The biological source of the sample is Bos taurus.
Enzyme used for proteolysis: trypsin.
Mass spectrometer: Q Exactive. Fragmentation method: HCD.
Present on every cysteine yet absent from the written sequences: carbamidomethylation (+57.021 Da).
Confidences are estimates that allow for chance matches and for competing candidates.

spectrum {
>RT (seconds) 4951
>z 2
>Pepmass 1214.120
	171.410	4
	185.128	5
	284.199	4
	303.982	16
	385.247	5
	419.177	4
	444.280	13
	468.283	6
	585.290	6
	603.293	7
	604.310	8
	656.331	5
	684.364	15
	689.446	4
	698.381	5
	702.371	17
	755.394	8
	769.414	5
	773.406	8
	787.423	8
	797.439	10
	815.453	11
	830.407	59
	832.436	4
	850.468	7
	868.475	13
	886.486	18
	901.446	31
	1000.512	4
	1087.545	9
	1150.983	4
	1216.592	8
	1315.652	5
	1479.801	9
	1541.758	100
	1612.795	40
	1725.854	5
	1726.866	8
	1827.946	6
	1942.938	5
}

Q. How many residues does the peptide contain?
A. Its length is 23 residues.

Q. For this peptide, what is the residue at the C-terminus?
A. K, that is, lysine.

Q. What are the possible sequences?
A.
- AIVTTDTLAPEVESVAPECPSLK (prob. 99%)

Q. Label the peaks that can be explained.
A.
1541.758  y14
830.407  y7
1612.795  y15
901.446  y8
886.486  b9
702.371  b7
684.364  b7-H2O
444.280  y4
868.475  b9-H2O
815.453  b8
797.439  b8-H2O
1087.545  y10
604.310  y5
1216.592  y11
1726.866  y16 isotope
468.283  b5-H2O
185.128  b2
385.247  b4
1315.652  y12
1725.854  y16
1000.512  y9
284.199  b3
419.177  int TTDT